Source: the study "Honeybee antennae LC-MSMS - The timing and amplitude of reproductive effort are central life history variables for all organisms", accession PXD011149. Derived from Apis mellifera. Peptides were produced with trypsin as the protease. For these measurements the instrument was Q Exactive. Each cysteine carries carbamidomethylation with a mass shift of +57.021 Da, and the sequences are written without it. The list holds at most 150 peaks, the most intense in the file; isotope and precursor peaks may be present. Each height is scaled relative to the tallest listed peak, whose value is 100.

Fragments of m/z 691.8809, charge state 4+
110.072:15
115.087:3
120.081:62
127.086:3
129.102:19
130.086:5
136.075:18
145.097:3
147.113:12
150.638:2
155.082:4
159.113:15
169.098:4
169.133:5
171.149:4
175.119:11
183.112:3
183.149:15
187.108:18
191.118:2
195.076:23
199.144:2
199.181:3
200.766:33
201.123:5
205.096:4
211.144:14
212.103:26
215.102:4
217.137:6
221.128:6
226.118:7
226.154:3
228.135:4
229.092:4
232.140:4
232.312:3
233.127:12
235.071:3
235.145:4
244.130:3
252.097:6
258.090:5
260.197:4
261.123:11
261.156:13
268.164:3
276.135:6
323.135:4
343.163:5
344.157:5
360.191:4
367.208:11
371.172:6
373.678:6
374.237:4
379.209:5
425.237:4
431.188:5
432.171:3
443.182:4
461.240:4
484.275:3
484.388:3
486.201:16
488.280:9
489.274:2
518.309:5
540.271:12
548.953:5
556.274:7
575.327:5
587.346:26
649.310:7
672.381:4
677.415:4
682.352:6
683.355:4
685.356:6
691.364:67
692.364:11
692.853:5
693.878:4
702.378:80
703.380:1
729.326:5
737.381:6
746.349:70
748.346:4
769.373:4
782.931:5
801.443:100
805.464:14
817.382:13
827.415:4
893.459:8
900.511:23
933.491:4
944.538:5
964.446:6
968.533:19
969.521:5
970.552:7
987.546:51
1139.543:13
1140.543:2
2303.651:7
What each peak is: y7 (801.443); y6 (702.378); y9 (987.546); y5 (587.346); b2 (212.103); b2-NH3 (195.076); y8 (900.511); y1-H2O (129.102); Imm-H (110.072); y1 (147.113); y4 (488.280); b3-NH3 (252.097); y6-NH3 (685.356); y9-H2O (969.521); y1-NH3 (130.086); int(PLGLH) (518.309); y3 (374.237); y2 (260.197); int(PLVD) (425.237); int(GPL) (268.164); y6 isotope (703.380)
Putative peptide: NPGPLGLHPQKPLVDDVSVVDVNNIK - high
Modifications: none
Calculated monoisotopic mass: 2763.4919 Da
Mass error: +0.9 ppm
Share of listed intensity explained: 36%
Cleavages seen: 10 of 25
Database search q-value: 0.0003
Protein match: transketolase (550804, A0A7M7R943)
Species: Apis mellifera
Measured neutral mass: 2763.494 Da
Order taken from the database: N1-P2, G3-V17